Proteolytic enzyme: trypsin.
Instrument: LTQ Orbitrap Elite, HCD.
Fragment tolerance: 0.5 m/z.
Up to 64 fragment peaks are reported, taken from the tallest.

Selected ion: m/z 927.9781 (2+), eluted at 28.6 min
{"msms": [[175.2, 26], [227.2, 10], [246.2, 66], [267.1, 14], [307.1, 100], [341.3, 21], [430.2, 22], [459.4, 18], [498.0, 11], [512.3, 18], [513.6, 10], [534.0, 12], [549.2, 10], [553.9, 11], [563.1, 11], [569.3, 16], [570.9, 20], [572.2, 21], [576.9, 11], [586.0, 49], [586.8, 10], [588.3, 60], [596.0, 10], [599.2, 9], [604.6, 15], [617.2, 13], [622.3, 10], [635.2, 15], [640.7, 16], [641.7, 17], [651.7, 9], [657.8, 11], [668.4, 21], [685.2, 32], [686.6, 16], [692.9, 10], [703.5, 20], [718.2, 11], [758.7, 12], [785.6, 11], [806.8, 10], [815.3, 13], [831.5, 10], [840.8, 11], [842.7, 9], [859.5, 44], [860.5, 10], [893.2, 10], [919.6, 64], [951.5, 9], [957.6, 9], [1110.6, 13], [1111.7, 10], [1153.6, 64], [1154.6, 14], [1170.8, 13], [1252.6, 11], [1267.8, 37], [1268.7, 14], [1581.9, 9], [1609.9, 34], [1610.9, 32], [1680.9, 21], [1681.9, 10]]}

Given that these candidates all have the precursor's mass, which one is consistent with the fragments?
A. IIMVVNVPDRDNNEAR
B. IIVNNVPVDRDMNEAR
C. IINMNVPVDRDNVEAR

Choose C, IINMNVPVDRDNVEAR.

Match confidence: secure
Marked peaks: y2+ = 246.2 | y10-NH3+ = 1153.6 | y5+ = 588.3 | y10++ = 586.0 | y7+ = 859.5 | b11+ = 1267.8 | b14+ = 1609.9 | b14+ isotope = 1610.9 | y1+ = 175.2 | b6-NH3+ = 668.4 | b15+ = 1680.9 | b3+ = 341.3 | y6+ = 703.5 | b5-NH3+ = 569.3 | y10-NH3+ isotope = 1154.6 | b11+ isotope = 1268.7 | y10+ = 1170.8 | y11-NH3+ = 1252.6 | b10++ or y10-H2O++ = 576.9 | y7+ isotope = 860.5 | b2+ = 227.2 | b15+ isotope = 1681.9 | a14+ = 1581.9